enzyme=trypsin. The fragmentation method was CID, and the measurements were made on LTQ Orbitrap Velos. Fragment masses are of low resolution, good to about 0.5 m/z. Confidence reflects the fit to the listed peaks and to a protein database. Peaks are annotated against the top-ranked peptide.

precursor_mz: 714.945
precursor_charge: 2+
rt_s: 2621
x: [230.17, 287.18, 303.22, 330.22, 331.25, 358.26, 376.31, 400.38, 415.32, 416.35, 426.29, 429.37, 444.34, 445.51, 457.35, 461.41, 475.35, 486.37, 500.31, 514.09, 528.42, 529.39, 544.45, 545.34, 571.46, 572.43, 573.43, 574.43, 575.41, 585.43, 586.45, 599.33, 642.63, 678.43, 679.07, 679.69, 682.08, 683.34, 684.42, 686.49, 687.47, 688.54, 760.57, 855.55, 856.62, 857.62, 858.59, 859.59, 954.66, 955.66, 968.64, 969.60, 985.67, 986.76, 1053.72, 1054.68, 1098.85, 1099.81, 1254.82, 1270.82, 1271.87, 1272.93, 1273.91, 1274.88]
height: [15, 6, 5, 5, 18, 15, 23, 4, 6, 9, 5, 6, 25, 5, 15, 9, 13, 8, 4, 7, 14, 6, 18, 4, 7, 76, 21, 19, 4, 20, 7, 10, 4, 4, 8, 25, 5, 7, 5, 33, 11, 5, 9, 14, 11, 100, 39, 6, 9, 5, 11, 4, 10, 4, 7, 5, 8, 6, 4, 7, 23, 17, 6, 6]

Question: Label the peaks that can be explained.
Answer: 376.31 y1 +K[+229.1629]; 475.35 y2 +V; 574.43 y3 +V; 760.57 y5 +GE; 857.62 y6 +P; 429.37 y6^2; 985.67 y7 +Q; 1098.85 y8 +L; 331.25 b1 +[+229.1629]-T; 444.34 b2 +L; 572.43 b3 +Q; 855.55 b6 +PGE; 954.66 b7 +V; 1053.72 b8 +V; 358.26 y1-H2O; 457.35 y2-H2O; 686.49 y4-NH3; 968.64 y7-NH3; 426.29 b2-H2O; 303.22 a1; 416.35 a2; 544.45 a3; 445.51 b2 iso1; 573.43 b3 iso1; 575.41 y3 iso1; 687.47 y4-NH3 iso1; 858.59 y6 iso1; 955.66 b7 iso1; 969.60 y7-NH3 iso1; 986.76 y7 iso1; 1054.68 b8 iso1; 1099.81 y8 iso1

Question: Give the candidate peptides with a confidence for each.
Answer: [+229.1629]-TLQPGEVVK[+229.1629] (confidence 0.99)

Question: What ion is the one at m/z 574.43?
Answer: The signal at m/z 574.43 corresponds to y3, namely the last 3 residues (VVK), charge 1+.

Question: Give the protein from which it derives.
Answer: Altered inheritance of mitochondria protein 24, mitochondrial (PECAL_5P26750, A0A8J2X2B5), residues 123 to 131.

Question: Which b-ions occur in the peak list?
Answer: b1, b2, b3, b6, b7 and b8.

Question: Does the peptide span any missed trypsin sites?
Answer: The peptide contains none.